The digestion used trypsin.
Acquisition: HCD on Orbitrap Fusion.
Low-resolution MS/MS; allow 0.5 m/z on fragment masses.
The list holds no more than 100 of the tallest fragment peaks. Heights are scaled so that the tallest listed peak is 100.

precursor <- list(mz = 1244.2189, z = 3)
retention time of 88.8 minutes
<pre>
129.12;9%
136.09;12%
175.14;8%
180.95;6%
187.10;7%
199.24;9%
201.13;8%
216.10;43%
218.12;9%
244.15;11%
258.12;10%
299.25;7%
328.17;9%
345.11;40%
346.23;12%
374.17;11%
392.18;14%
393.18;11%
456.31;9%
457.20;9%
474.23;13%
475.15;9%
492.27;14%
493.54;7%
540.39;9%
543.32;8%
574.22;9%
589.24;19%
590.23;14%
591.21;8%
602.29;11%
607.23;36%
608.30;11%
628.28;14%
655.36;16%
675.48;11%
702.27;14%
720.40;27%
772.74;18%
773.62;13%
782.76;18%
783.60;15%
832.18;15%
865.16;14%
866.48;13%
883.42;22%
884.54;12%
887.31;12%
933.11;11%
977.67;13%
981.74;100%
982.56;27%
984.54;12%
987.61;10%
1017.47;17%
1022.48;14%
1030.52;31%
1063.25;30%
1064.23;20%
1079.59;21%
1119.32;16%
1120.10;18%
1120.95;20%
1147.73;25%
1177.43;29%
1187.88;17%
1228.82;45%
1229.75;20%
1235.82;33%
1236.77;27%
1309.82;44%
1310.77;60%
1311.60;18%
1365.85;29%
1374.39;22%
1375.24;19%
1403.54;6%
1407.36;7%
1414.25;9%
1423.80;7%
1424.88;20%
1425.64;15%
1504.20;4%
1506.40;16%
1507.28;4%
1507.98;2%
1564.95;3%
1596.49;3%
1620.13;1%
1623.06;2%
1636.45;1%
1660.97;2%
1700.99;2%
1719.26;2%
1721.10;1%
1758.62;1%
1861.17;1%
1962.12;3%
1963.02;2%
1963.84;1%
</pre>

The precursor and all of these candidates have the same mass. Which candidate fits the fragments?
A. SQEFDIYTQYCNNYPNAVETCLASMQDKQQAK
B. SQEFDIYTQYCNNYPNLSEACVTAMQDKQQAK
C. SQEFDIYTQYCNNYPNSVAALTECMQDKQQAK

Answer: C
How many b and y ions does each candidate match? 25 for A, 25 for B and 30 for C.

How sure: 99%
Marked peaks: y1-H2O = 129.12, immonium Y = 136.09, y2-NH3 = 201.13, b2 = 216.10, y2 = 218.12, b3-NH3 or y3-H2O = 328.17, b3 = 345.11, y3 = 346.23, y4-H2O = 456.31, y4 or b4-H2O = 474.23, b4 = 492.27, y9^2+ = 540.39, b5-H2O = 589.24, y5 = 602.29, b5 = 607.23, b5 isotope = 608.30, b6-H2O = 702.27, b6 = 720.40, b7-NH3 = 866.48, b7 = 883.42, b7 isotope = 884.54, y17^2+ = 933.11, y18^2+ = 981.74, b8 = 984.54, y19^2+ = 1063.25, y9 = 1079.59, y20^2+ = 1120.10, y21^2+ = 1177.43, y22^2+ = 1228.82, y11 or y23^2+ = 1309.82, y24^2+ = 1374.39, y25^2+ = 1424.88, y26^2+ = 1506.40, b26^2+ = 1507.98, y18 = 1962.12, y18 isotope = 1963.02